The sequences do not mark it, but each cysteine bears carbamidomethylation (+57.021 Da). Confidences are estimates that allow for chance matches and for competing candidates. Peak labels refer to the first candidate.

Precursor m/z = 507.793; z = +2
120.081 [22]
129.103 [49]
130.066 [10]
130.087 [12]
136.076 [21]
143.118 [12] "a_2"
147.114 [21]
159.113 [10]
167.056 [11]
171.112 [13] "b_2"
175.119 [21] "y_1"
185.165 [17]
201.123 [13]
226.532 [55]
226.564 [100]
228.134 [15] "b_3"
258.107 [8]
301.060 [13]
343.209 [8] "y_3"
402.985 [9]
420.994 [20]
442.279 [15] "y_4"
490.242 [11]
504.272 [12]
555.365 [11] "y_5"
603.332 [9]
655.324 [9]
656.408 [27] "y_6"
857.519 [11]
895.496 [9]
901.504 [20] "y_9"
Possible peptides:
1. LGGMTIVPAR	high
Backbone bonds with an ion: 8 of 9; Source protein: Cobalamin-independent methionine synthase MetE C-terminal/archaeal domain-containing protein (FOMPIDRAFT_1022060, S8EFN1); Order not fixed by the main ion series: P8-A9

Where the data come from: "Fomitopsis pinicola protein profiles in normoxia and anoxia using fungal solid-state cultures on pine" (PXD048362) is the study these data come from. The sample originates from Fomitopsis pinicola. Enzyme: trypsin. Source instrument: Orbitrap Exploris 480.